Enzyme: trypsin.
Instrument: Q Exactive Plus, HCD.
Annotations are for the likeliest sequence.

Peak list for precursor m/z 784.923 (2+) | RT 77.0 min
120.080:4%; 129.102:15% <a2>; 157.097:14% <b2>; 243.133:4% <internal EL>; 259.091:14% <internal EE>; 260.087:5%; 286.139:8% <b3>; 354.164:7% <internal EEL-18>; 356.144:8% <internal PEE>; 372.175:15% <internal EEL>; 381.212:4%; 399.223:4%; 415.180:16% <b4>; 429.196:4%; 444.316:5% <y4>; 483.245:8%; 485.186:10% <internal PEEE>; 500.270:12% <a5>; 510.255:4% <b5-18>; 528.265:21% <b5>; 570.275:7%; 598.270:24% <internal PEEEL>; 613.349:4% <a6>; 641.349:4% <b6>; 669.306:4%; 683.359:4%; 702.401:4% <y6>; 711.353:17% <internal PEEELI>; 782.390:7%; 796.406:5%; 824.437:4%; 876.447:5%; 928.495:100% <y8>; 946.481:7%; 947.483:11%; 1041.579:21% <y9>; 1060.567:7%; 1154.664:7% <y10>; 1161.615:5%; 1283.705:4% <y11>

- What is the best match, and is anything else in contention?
  * GVEELIPEEELIAK (99%)